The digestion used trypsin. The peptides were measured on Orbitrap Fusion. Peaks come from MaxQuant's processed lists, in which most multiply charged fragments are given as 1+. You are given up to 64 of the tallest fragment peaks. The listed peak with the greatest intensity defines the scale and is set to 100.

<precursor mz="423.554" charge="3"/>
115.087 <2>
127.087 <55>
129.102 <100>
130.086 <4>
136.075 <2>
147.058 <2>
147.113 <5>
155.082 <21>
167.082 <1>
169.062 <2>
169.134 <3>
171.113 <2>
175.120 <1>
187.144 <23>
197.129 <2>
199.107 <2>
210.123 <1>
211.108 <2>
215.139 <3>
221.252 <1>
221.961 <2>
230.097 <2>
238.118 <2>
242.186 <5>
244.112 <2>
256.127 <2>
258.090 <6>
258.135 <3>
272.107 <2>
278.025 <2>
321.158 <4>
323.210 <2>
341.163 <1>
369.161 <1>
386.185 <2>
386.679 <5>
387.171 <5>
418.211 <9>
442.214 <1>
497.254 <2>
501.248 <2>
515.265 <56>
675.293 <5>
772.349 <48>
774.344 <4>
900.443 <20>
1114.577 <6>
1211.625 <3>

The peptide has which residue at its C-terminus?
Lysine, i.e. K.

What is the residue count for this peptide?
Residue count: 11.

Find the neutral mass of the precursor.
The neutral mass is 1267.640 Da, from (m/z − 1.00728) × 3.

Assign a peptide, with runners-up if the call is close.
1) GPTIKPC[Carbamidomethyl]PPC[Propionamide]K - highly likely, 90%

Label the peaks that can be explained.
127.087 (a2), 129.102 (y1-H2O), 130.086 (y1-NH3), 147.113 (y1), 155.082 (b2), 171.113 (int PT-CO), 187.144 (int TI-CO), 197.129 (int TI-H2O), 199.107 (int PT), 215.139 (int TI), 230.097 (int PC[Carbamidomethyl]-CO), 238.118 (b3-H2O), 242.186 (int IK), 244.112 (int PC[Propionamide]-CO), 256.127 (b3), 258.090 (int PC[Carbamidomethyl]), 258.135 (y4^2), 272.107 (int PC[Propionamide]), 321.158 (y2), 369.161 (int PPC[Propionamide]), 386.185 (int KPC[Carbamidomethyl]), 386.679 (y6^2), 418.211 (y3), 442.214 (y7-NH3^2), 497.254 (y4-H2O), 515.265 (y4), 675.293 (y5), 772.349 (y6), 900.443 (y7), 1114.577 (y9), 1211.625 (y10)

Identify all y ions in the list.
y1, y2, y3, y4, y5, y6, y7, y9 and y10.

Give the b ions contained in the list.
b2 and b3.